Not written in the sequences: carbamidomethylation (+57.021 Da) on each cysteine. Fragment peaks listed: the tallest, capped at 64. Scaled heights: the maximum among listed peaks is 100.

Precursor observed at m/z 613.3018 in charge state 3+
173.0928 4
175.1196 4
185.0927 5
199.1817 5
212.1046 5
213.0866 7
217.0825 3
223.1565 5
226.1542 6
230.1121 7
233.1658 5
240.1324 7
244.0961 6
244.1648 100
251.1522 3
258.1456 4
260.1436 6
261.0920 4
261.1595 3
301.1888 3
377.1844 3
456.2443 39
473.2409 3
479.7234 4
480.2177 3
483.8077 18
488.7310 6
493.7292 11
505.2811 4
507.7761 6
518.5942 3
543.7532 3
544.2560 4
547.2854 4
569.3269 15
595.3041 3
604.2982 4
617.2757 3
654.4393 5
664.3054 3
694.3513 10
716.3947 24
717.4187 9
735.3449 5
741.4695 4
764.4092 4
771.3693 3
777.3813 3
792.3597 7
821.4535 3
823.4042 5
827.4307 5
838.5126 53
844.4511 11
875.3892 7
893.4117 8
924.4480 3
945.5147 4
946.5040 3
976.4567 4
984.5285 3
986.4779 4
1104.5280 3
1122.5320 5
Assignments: 244.1648 [y2+], 456.2443 [y4+], 716.3947 [y6+], 569.3269 [y5+], 844.4511 [y7+], 893.4117 [b9+], 213.0866 [internal-PD], 792.3597 [b8+], 875.3892 [b9-H2O+], 226.1542 [y2-H2O+], 260.1436 [b2+], 488.7310 [b10-H2O++], 233.1658 [internal-FI-CO], 1122.5320 [b11+], 827.4307 [y7-NH3+], 185.0927 [internal-PD-CO], 735.3449 [b7+], 976.4567 [b10-H2O+], 945.5147 [y8+], 173.0928 [internal-TA], 261.1595 [internal-FI], 377.1844 [internal-TQF], 217.0825 [internal-SE], 473.2409 [internal-FIPD], 664.3054 [b6+]
Suggested sequence: MKSESTAGTTQFIPDPK
Confidence: confident, 99%
Next best: n/a
Molecular formula: C79H128N20O28S; Mass error: -5.0 ppm; Matched intensity: 55%; Backbone bonds with an ion: 10 of 16; Neutral mass: 1836.884 Da; Order taken from the database: M1-K2, S3-T6, P14-D15, P16-K17

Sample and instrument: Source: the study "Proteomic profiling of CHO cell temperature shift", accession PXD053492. organism=Cricetulus griseus. Protein digestion was performed with trypsin. Instrument and fragmentation method: Orbitrap Eclipse, HCD.